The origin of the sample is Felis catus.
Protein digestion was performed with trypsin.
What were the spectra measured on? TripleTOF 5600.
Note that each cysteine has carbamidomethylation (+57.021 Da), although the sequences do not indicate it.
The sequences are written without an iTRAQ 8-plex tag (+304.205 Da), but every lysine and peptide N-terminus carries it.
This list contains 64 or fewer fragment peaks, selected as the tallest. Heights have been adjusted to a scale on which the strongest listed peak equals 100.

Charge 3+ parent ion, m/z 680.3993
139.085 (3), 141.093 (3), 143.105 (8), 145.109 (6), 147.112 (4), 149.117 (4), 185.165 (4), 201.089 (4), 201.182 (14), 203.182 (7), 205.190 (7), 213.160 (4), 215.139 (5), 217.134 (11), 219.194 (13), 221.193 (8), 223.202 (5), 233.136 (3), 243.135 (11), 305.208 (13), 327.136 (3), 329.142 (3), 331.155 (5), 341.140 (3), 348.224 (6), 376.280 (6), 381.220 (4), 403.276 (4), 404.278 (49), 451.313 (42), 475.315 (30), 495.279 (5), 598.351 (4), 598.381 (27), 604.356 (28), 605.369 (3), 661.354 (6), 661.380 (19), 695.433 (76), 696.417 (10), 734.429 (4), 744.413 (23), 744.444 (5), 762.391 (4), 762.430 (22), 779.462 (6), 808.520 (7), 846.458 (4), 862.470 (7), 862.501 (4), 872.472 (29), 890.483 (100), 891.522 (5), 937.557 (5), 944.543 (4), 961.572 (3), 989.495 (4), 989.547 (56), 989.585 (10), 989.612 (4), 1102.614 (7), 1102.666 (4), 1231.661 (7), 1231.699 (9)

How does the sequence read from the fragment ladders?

Precursor: m/z 680.3993; charge: 3+; neutral mass: 2038.176 Da.

y ions, from the C-terminus, starting at water plus a proton (19.018):
y1 451.313: +432.295 = K(+304.21)
y2 598.381: +147.068 = F
y3 695.433: +97.052 = P
y4 808.520: +113.087 = L/I
y5 937.557: +129.037 = E
Difference between MH+ and the last y ion: 1101.63 = residues left unassigned

b-ion ladder, read starting at the N-terminus, from a single proton (1.007):
b1 404.278: +403.271 = V with the terminal +304.21
b2 475.315: +71.037 = A
b3 604.356: +129.041 = E
b4 661.380: +57.024 = G
b5 762.430: +101.050 = T
b6 890.483: +128.053 = Q
b7 989.547: +99.064 = V
b9 1231.661: +242.114 = maybe E + L/I, or N + Q; order not shown

Across the two ladders, b 989.547 to the complement of y 937.557: 113.09 = L/I

The match is VAEGTQVLELPFK (calculated mass 2038.192 Da). The masses do not tell L from I, so that choice is not read from the ladders.

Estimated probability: 0.99
Annotation: 185.17 internal VL-CO | 213.16 internal VL | 305.21 cleaved tag | 348.22 y3^2 | 376.28 a1 | 404.28 b1 | 451.31 y1 | 475.32 b2 | 598.38 y2 | 604.36 b3 | 661.38 b4 | 695.43 y3 | 734.43 a5 | 744.41 b5-H2O | 762.43 b5 | 808.52 y4 | 872.47 b6-H2O | 890.48 b6 | 937.56 y5 | 989.55 b7 | 1231.66 b9